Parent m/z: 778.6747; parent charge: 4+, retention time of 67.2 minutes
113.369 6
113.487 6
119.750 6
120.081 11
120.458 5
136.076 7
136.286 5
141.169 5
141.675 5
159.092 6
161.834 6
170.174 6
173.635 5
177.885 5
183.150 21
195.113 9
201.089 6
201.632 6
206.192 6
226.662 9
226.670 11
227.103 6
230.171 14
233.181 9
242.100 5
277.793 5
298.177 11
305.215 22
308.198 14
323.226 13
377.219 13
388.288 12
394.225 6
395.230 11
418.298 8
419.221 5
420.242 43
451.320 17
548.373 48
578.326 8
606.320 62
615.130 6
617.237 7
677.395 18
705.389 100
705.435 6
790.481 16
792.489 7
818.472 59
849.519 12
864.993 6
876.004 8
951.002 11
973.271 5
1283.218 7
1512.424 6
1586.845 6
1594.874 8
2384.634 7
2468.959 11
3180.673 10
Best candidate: (tmtpro)-DWVIPPISC(mmts)PENEK(tmtpro)GPFPK(tmtpro) - 0.99
Modified residues: a TMTpro tag on the N-terminus, methylthio (MMTS) blocking on C9, a TMTpro tag on K14 and a TMTpro tag on K19 | Molecular formula: C125[13C]21H226N26[15N]6O37S2 | Calculated mass: 3110.6755 Da | Matched intensity: 61% | Bond coverage: 9 of 18 | From protein: Cadherin-1 (CDH1, P12830) | Location: 155-173 | Protein's organism: Homo sapiens | Neutral mass: 3110.670 Da
Ion assignments: imm(F) 120.08, imm(W) 159.09, PP internal 195.11, PE internal 227.10, PIS internal 298.18, whole tag 305.22, IPP internal 308.20, PPIS internal 395.23, b1 420.24, y1 451.32, y2 548.37, a2 578.33, b2 606.32, a3 677.40, b3 705.39, a4 790.48, y4 792.49, b4 818.47, y5 849.52, y10++ 876.00

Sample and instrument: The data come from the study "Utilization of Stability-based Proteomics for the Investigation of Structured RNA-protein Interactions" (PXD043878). Taxon: Homo sapiens. The sample: strain: LNCaP; material: nuclear lysate. For digestion, trypsin was used. Precursors were fragmented using HCD; instrument: Orbitrap Exploris 480.